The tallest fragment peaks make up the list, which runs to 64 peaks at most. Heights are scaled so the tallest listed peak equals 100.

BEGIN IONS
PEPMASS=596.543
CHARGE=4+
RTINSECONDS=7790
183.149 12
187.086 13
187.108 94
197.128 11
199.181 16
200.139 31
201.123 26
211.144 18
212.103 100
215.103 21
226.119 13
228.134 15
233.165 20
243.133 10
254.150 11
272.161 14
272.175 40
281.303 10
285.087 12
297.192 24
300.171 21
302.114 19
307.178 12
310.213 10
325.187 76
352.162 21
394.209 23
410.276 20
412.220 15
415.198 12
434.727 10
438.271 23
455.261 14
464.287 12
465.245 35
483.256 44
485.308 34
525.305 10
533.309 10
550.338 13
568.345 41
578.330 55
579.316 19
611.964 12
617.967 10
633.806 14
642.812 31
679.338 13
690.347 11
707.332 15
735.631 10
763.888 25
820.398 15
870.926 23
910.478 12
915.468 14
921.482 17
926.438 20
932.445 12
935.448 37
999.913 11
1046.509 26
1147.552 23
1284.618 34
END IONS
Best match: LWDVETGNAIHTMSGHTTWVK
Assignment confidence: 99%
Not ruled out: none
Modifications: none
Monoisotopic mass: 2382.1427 Da
Share of listed intensity explained: 23%
Organism: Chlorobaculum tepidum
Observed mass: 2382.143 Da
Order not shown by the fragments: L1-W2, G7-I10, S14-T17, T18-K21
Assignments:
272.18: a2
300.17: b2
415.20: b3
533.31: y4
633.81: y11-H2O++
642.81: y11++
690.35: y12-H2O++
820.40: y15++
870.93: y16++
915.47: y8
926.44: y17-H2O++
935.45: y17++
1046.51: y9
1147.55: y10
1284.62: y11

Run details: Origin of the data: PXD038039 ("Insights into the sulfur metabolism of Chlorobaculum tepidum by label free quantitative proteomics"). Species: Chlorobaculum tepidum TLS. Label-free proteomics of the green sulfur bacterium Chlorobaculum tepidum at different metabolic states: sulfur production (10 h), start (20 h) and end (40 h) of sulfur consumption after incubation. Whole cell lysates and purified extracellular sulfur globules were analysed. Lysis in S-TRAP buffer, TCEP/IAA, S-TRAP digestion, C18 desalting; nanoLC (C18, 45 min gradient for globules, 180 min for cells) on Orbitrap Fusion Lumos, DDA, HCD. The sample: material: whole cell lysate; time: 40 hours post incubation. Protein cleavage by trypsin. The data were collected using HCD fragmentation.